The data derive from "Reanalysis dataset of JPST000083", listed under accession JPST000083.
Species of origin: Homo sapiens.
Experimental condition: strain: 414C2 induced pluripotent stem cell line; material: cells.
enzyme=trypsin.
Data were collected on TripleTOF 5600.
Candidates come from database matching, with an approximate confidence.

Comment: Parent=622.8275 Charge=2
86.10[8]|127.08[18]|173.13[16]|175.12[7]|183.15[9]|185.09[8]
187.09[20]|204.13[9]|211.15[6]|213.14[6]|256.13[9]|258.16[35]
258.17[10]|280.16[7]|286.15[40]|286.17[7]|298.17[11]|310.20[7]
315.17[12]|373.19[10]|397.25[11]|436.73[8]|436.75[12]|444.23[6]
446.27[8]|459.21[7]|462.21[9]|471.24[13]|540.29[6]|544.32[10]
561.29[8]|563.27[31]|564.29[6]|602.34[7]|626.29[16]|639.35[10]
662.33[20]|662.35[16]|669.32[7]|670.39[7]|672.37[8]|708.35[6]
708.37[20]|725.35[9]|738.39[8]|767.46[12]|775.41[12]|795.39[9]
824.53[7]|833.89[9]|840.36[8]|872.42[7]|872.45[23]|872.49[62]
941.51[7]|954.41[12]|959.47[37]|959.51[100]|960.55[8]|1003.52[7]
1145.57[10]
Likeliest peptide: VWSPLVTEEGK
Probability: 0.99
Modifications: none; Precursor mass error: -3.5 ppm; Explained intensity: 44%; Bond coverage: 6 of 10; Protein's organism: Homo sapiens; Neutral mass: 1243.640 Da
What each peak is: y5 at 563.27, y6 at 662.33, y7 at 775.41, y8 at 872.49, y9 at 959.51, y10 at 1145.57, b2 at 286.15, b3 at 373.19, y3-H2O at 315.17, y9-H2O at 941.51, y9-H2O 2+ at 471.24, y10-H2O 2+ at 564.29, a2 at 258.16, int(SPL) at 298.17, L/I immonium at 86.10